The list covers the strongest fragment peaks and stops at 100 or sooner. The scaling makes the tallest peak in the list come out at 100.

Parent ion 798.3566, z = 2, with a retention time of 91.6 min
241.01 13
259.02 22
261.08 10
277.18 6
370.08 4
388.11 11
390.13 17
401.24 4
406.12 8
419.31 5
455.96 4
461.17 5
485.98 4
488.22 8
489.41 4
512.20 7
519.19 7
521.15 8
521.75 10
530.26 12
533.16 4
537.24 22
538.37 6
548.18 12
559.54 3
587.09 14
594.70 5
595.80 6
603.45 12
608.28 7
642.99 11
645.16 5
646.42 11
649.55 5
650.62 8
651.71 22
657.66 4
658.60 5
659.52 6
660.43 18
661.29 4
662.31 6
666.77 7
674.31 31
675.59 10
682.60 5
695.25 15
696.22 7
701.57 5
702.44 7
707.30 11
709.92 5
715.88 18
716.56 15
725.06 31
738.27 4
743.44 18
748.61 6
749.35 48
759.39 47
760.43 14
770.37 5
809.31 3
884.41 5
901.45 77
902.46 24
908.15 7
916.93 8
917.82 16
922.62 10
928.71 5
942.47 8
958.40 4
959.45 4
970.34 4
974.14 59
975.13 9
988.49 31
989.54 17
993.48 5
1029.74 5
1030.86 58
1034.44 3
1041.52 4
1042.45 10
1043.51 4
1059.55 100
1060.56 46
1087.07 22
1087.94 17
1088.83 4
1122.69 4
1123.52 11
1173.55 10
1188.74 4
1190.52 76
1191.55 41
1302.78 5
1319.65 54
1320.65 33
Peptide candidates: {"MTVRDALNSAMEEE": "99%"}
Modified residues: none; Bonds covered: 10 of 13; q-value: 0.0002; Protein: Pyruvate dehydrogenase E1 component subunit beta, mitochondrial (pdb1, Q09171); Position in protein: 38-51; Neutral mass: 1594.699 Da
Peaks accounted for:
277.18	y2
406.12	y3
537.24	y4
608.28	y5
695.25	y6
809.31	y7
993.48	y9
488.22	b4
674.31	b6
901.45	b8
988.49	b9
1059.55	b10
530.26	b10^2
1190.52	b11
1319.65	b12
660.43	b12^2
725.06	b13^2
259.02	y2-H2O
388.11	y3-H2O
519.19	y4-H2O
770.37	b7-NH3
884.41	b8-NH3
1041.52	b10-H2O
1042.45	b10-NH3
1173.55	b11-NH3
646.42	a6
538.37	y4 isotope
696.22	y6 isotope
902.46	b8 isotope
989.54	b9 isotope
1043.51	b10-NH3 isotope
1060.56	b10 isotope
1191.55	b11 isotope
1320.65	b12 isotope

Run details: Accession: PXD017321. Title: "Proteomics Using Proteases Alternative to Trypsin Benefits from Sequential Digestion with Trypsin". The sample was sourced from Schizosaccharomyces pombe OY26. Experimental condition: strain: oy26; material: whole cell lysate; extract: in-gel digest with GluC. The proteins underwent Glu-C digestion. Tandem mass spectra were obtained on LTQ Orbitrap Elite by means of CID fragmentation. MS2 resolution: low (0.5 m/z tolerance).